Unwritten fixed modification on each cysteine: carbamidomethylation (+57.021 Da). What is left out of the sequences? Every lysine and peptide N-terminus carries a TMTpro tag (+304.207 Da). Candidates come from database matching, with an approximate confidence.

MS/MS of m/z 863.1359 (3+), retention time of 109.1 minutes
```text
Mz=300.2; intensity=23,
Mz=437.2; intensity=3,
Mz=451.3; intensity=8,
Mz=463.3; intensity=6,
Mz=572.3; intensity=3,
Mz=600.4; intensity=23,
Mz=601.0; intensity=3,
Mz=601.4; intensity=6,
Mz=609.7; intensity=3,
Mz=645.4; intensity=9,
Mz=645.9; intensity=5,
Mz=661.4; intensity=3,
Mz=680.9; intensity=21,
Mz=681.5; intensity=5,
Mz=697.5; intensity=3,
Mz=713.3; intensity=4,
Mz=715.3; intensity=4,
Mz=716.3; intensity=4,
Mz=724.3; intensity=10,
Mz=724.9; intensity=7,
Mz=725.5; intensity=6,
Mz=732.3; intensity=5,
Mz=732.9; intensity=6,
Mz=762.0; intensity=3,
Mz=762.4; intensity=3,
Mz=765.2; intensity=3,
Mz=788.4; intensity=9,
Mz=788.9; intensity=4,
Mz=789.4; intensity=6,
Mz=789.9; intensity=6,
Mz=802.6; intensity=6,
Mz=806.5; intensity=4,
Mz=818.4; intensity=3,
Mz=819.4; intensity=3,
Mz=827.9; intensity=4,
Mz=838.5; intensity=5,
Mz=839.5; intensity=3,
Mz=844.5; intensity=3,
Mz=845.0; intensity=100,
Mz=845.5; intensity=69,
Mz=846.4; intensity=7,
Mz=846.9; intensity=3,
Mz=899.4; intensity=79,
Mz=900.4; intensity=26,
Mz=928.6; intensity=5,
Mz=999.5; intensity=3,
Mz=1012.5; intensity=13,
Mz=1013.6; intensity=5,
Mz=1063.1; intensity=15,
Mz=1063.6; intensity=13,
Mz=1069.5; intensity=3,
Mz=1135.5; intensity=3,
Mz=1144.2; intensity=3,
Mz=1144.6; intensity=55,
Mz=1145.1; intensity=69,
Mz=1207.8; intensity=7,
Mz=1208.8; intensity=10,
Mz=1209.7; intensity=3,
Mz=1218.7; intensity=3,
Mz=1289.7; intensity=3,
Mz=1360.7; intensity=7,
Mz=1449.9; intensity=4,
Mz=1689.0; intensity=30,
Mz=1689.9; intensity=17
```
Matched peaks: y3 = 300.2, y4 = 463.3, b9^2 = 645.4, b10^2 = 680.9, b11^2 = 724.3, b12^2 = 788.4, b4 = 818.4, b13^2 = 845.0, y8 = 899.4, y8 iso1 = 900.4, y9 = 1012.5, y9 iso1 = 1013.6, b17^2 = 1063.1, b18^2 = 1144.6, b8 = 1218.7, b9 = 1289.7, b10 = 1360.7, b13 = 1689.0, b13 iso1 = 1689.9
Sequence: TLWLLDTAAASQLPPELYPPS
Assignment confidence: 0.90
Other contenders: none
PTMs: only the fixed ones
Chemical formula: C115[13C]7H188N24[15N]2O35
Theoretical neutral mass: 2586.3906 Da
Bond coverage: 9 of 20
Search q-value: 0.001
Protein match: 6-phosphogluconolactonase (pgl, A0A291Q556)
Species: Streptomyces formicae
Neutral mass: 2586.386 Da
Peptide ends: one end was not made by the enzyme

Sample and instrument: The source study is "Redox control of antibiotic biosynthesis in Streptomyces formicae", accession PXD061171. Sample organism: Streptomyces formicae. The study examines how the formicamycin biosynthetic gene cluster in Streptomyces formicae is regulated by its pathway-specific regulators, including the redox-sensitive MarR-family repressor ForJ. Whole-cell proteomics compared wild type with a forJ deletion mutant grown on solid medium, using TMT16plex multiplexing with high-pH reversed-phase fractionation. Conditions of this sample: material: whole-cell biomass; medium: SFM agar; time: 5 days growth. Proteins were cut into peptides with trypsin. The measurements used Orbitrap Eclipse as the mass spectrometer and CID for fragmentation. Low-resolution MS/MS; allow 0.5 m/z on fragment masses.